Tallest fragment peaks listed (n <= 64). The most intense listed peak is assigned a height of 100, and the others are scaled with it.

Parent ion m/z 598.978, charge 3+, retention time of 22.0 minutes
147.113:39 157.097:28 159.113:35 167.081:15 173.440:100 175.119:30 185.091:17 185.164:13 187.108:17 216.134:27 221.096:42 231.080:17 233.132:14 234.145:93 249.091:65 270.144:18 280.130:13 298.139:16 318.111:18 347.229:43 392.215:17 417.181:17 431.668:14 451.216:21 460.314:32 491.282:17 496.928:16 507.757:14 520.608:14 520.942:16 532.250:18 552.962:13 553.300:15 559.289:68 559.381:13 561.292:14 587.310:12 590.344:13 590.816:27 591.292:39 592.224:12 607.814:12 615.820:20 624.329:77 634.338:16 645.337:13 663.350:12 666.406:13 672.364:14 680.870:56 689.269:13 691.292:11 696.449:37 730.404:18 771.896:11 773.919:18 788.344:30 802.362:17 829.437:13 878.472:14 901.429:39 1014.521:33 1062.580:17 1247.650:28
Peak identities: 147.113 y1, 159.113 int. SV-CO, 185.091 b2-CH4SO, 187.108 int. SV, 216.134 y2-H2O, 221.096 a2, 231.080 b2-H2O, 234.145 y2, 249.091 b2, 318.111 b3-H2O, 347.229 y3, 417.181 b4-H2O, 460.314 y4, 559.381 y5, 587.310 y10-NH3²⁺, 615.820 y11-NH3²⁺, 624.329 y11²⁺, 672.364 y12-NH3²⁺, 680.870 y12²⁺, 730.404 y13²⁺, 773.919 y14²⁺, 1247.650 y11
Interpretation: M[+15.9949]TSVIGQDNHHVLLSK - 99%
Calculated mass: 1793.9094 Da
Bond coverage: 9 of 15
Species: Clostridioides difficile

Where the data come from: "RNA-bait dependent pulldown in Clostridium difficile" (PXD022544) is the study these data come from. Organism(s): Clostridioides difficile 630. Bait RNAs coupled to adaptor-biotin streptavidin Dynabeads M-270; lysate applied, washed, eluted with LDS sample buffer; LC-MS/MS on Orbitrap Fusion. Peptides were produced with trypsin as the protease. The mass spectrometer used was Orbitrap Fusion, with HCD as the fragmentation method.